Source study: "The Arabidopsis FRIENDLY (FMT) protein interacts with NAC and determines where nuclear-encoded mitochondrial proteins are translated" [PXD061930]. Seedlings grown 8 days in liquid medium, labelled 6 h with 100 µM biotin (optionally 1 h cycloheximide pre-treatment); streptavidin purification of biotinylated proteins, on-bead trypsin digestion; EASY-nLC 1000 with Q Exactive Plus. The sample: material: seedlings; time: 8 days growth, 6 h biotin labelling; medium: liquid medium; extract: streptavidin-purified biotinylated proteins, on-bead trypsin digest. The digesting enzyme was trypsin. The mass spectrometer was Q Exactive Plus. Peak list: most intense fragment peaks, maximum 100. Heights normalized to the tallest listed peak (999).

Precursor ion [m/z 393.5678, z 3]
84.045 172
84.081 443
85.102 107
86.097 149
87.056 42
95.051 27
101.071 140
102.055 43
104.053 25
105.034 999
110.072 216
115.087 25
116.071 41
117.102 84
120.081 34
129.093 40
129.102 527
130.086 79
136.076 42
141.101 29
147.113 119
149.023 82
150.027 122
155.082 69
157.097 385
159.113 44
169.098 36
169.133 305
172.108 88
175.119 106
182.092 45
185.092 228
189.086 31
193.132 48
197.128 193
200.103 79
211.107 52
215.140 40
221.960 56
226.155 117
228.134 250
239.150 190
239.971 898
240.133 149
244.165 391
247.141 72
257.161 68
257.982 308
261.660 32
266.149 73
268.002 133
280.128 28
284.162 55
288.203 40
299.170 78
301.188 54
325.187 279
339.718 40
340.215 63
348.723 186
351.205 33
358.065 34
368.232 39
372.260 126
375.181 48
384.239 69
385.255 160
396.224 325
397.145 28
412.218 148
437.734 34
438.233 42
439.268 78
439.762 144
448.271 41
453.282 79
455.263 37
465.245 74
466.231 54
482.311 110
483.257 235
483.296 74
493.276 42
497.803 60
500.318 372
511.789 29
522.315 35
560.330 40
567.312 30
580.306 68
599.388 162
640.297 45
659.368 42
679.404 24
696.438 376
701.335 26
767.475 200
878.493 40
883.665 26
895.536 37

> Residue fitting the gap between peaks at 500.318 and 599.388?
Here the gap is 99.070, a match for valine (V) with its residue mass of 99.068.

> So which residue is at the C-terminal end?
Lysine, i.e. K.

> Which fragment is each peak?
y1-H2O at 129.10 | immonium K-NH3 at 84.08 | y2 at 244.17 | a2 at 157.10 | y6 at 696.44 | y4 at 500.32 | int PVQA at 396.22 | int PVQ at 325.19 | b5 at 483.26 | b2 at 185.09 | y7 at 767.48 | y6²⁺ at 348.72 | immonium Q-NH3 at 84.05 | y5 at 599.39 | b4 at 412.22 | y8-NH3²⁺ at 439.76 | immonium Q at 101.07 | y3 at 372.26 | y1 at 147.11 | y2-H2O at 226.16 | y4-H2O at 482.31 | y1-NH3 at 130.09 | int PVQK at 453.28 | int VQA at 299.17 | y4-NH3 at 483.30 | b5-H2O at 465.25 | b3-H2O at 266.15 | y7²⁺ at 384.24 | b6 at 580.31 | y9²⁺ at 497.80 | b3 at 284.16 | b5-NH3 at 466.23 | int PVQAP at 493.28 | y8²⁺ at 448.27 | y8 at 895.54 | a5 at 455.26

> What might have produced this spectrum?
SPVQAPVQKPK
Probability: 99%